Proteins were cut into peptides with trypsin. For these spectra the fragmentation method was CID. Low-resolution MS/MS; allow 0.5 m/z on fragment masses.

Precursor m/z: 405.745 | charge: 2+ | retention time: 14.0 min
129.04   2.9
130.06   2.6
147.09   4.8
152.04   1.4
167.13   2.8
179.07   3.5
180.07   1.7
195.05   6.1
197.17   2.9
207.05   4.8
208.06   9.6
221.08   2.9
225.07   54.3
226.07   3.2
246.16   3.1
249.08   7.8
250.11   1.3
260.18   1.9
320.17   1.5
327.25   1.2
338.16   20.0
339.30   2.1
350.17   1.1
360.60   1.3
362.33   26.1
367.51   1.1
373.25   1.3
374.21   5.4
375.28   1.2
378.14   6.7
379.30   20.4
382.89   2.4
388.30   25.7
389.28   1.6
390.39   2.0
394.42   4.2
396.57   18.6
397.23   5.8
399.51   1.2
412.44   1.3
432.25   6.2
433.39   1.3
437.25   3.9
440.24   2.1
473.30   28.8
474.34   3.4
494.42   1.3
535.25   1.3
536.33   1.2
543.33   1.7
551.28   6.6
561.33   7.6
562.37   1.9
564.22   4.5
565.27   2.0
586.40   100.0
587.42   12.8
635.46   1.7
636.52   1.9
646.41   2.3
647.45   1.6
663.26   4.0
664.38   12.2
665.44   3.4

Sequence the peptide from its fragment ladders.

The precursor ion at m/z 405.745 carries charge 2+, so its neutral mass is 809.475 Da.

y series | from C-terminus | start H2O + H+ (19.018):
y1 147.09: +128.07 = K/Q
y3 374.21: +227.12 = possibly A + R, or K/Q + V, or L/I + N
y4 473.30: +99.09 = V
y5 586.40: +113.10 = L/I
End of the y ladder to MH+: 224.08 = possibly H + S

b series, N-terminal residue first, counted from a proton (1.007):
b2 225.07: +224.06 = possibly H + S
b3 338.16: +113.09 = L/I
b4 437.25: +99.09 = V
b5 551.28: +114.03 = N
b6 664.38: +113.10 = L/I
Last b ion to whole peptide (MH+, less water): 128.09 = K/Q

The steps fix [gap 224.06]LVNL(K/Q), where a mass stands for residues that they leave open. Each L may be isoleucine.

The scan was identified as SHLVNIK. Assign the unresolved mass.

224.06: SH, 224.091 by calculation
Calculated mass 809.476 Da; observed 809.475 Da.

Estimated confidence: firm, 99%
Ions assigned:
m/z 586.40: y5+
m/z 225.07: b2+
m/z 473.30: y4+
m/z 362.33: y6++
m/z 338.16: b3+
m/z 396.57: parent-H2O++
m/z 587.42: y5+ 13C
m/z 664.38: b6+
m/z 208.06: b2-NH3+
m/z 551.28: b5+
m/z 374.21: y3+
m/z 207.05: b2-H2O+
m/z 147.09: y1+
m/z 437.25: b4+
m/z 665.44: b6+ 13C
m/z 474.34: y4+ 13C
m/z 197.17: a2+
m/z 129.04: y1-H2O+
m/z 646.41: b6-H2O+
m/z 375.28: y3+ 13C